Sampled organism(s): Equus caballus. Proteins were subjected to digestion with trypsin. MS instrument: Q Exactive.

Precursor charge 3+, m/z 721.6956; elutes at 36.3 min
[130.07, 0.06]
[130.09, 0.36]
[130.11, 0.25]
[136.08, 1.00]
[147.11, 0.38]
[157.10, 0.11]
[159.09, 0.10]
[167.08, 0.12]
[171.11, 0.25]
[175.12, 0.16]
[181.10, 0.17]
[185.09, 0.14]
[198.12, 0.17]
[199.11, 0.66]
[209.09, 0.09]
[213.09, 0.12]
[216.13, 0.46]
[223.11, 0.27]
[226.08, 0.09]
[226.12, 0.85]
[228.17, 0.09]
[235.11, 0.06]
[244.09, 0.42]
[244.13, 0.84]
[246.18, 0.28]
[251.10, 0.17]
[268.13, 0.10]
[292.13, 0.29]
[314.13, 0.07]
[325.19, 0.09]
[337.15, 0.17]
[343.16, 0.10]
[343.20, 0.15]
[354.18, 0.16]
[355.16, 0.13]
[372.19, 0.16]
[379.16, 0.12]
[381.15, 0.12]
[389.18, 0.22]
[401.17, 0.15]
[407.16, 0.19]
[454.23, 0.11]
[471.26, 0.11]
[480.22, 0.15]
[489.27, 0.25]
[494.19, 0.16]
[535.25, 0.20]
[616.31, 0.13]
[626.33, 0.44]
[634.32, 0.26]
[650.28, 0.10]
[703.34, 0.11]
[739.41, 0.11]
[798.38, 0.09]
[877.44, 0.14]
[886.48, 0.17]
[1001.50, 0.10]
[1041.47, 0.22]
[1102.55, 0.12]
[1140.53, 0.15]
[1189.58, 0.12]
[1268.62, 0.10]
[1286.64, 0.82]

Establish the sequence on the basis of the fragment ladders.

At charge 3+, a precursor m/z of 721.6956 gives a neutral mass of 2162.065 Da.

The y series is read from the C-terminus and starts from water plus a proton (19.018):
y1 147.11: +128.09 = K
y2 246.18: +99.07 = V
y4 489.27: +243.09 = a gap that may be D + Q, or E + N, or G + W (this step gives no order)
y5 626.33: +137.06 = H
y6 739.41: +113.08 = L/I
y7 886.48: +147.07 = F
y8 1001.50: +115.02 = D
y9 1102.55: +101.05 = T
y10 1189.58: +87.03 = S
y11 1286.64: +97.06 = P
End of the y ladder to MH+: 876.43 = a stretch of undetermined residues

Stepping through the b ions from the N-terminus, beginning from a proton (1.007):
b1 157.10: +156.09 = V with the terminal +57.02
b2 244.13: +87.03 = S
b4 535.25: +291.12 = a gap that may be Q + Y (this step gives no order)
b5 650.28: +115.03 = D
b7 877.44: +227.16 = a gap that may be K + V (this step gives no order)

Reading, N- to C-terminus: (cam)-VS<291.12>D<227.16>PSTDFLH<243.09>VK (unresolved stretches are given as masses). Each L may be isoleucine.

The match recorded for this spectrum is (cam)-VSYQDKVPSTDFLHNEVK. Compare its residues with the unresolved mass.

291.12 Da is YQ, whose residues add up to 291.122.
227.16 Da is KV, whose residues add up to 227.163.
243.09 Da is NE, whose residues add up to 243.086.
Whole peptide: calculated 2162.064 Da, measured 2162.065.

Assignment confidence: probable, 90%
Fragment matches:
147.11: y1
246.18: y2
489.27: y4
626.33: y5
739.41: y6
886.48: y7
1001.50: y8
1102.55: y9
1189.58: y10
1286.64: y11
157.10: b1
244.13: b2
535.25: b4
650.28: b5
877.44: b7
130.09: y1-NH3
228.17: y2-H2O
471.26: y4-H2O
1268.62: y11-H2O
226.12: b2-H2O
389.18: b3-H2O
216.13: a2
167.08: internal-PS-H2O
185.09: internal-PS
223.11: internal-SY-CO
244.09: internal-QD
251.10: internal-SY
292.13: internal-YQ
343.16: internal-NEV
343.20: internal-DKV
372.19: internal-QDK
379.16: internal-SYQ
381.15: internal-HNE
401.17: internal-PSTD
407.16: internal-YQD
480.22: internal-HNEV
494.19: internal-SYQD
136.08: imm Y